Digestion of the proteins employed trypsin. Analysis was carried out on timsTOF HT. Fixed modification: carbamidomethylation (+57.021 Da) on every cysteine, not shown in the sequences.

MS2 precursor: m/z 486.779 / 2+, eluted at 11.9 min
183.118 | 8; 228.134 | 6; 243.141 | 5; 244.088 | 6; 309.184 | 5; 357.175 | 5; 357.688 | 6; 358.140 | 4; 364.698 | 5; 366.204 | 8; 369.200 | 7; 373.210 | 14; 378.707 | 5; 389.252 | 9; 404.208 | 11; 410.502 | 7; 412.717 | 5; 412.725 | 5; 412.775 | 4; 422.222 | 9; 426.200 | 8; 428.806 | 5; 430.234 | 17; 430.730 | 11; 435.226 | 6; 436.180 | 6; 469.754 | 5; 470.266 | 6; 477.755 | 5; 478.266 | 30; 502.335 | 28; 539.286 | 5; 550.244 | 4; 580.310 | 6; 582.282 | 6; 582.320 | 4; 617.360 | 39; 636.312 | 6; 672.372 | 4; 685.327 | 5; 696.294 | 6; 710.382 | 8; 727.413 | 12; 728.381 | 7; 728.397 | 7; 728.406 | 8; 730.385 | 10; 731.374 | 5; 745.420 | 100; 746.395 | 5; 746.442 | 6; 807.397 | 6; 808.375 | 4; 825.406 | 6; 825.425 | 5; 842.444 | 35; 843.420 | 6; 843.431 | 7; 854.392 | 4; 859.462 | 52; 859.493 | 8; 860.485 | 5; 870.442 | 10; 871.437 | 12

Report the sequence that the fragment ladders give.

Precursor at m/z 486.779 and 2+, hence neutral mass 971.543 Da.

y series, read from the C-terminus, starting from water plus a proton (19.018):
y ion 389.252: +370.234 = a gap, not read here
y ion 502.335: +113.083 = L/I
y ion 617.360: +115.025 = D
y ion 745.420: +128.060 = Q
y ion 859.462: +114.042 = N
Gap between the last y ion and the whole peptide (MH+): 113.09 = L/I

Result: LNQDL[370.234 Da], incomplete where a mass is shown. Read L as L or I.

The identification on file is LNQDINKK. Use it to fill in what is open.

Gap 370.234 -> NKK (370.233)
Calculated mass 971.540 Da; observed 971.543 Da.

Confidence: 99%
Peak annotations:
m/z 389.252: y3
m/z 502.335: y4
m/z 617.360: y5
m/z 309.184: y5^2+
m/z 745.420: y6
m/z 373.210: y6^2+
m/z 859.462: y7
m/z 430.234: y7^2+
m/z 228.134: b2
m/z 727.413: y6-18
m/z 728.397: y6-17
m/z 364.698: y6-17^2+
m/z 478.266: precursor-17^2+
m/z 357.175: internal QDI